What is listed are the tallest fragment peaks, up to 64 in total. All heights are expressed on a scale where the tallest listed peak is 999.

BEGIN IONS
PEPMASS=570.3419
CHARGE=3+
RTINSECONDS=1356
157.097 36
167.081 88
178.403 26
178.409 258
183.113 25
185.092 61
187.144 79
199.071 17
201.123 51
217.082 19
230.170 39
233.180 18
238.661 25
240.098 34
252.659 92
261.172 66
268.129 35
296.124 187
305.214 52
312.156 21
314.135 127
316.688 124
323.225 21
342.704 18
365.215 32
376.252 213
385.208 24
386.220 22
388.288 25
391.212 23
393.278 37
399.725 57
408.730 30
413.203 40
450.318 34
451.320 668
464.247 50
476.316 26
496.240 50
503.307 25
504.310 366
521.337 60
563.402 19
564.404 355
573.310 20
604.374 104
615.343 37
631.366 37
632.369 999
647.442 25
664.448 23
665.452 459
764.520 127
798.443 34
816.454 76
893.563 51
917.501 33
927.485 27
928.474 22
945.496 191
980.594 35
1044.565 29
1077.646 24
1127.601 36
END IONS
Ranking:
1) (tmtpro)-AQQPSEVTLK(tmtpro) | high
Modifications: a TMTpro tag on the N-terminus and a TMTpro tag on K10
Cleavages seen: 9 of 9
Protein: Arf-GAP with SH3 domain, ANK repeat and PH domain-containing protein 1 (ASAP1, Q9ULH1)
Location: 1011-1020
Taxon: Homo sapiens
Neutral mass: 1708.004 Da
Order not fixed by the main ion series: none
Fragment assignments: 157.097 [int(PS-CO)]; 167.081 [int(PS-H2O)]; 183.113 [int(VT-H2O)]; 185.092 [int(PS)]; 199.071 [int(SE-H2O)]; 201.123 [int(VT)]; 217.082 [int(SE)]; 296.124 [int(PSE-H2O)]; 305.214 [whole tag]; 314.135 [int(PSE)]; 376.252 [b1]; 413.203 [int(PSEV)]; 451.320 [y1]; 476.316 [a2]; 504.310 [b2]; 564.404 [y2]; 604.374 [a3]; 615.343 [b3-NH3]; 632.369 [b3]; 647.442 [y3-H2O]; 665.452 [y3]; 764.520 [y4]; 798.443 [b5-H2O]; 816.454 [b5]; 893.563 [y5]; 917.501 [a6]; 927.485 [b6-H2O]; 928.474 [b6-NH3]; 945.496 [b6]; 980.594 [y6]; 1044.565 [b7]; 1077.646 [y7]; 1127.601 [b8-H2O]

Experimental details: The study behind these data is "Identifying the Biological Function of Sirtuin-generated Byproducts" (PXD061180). The biological source of the sample is Homo sapiens. Digestion enzyme: trypsin. Spectra were acquired by HCD fragmentation; the instrument was Orbitrap Fusion Lumos.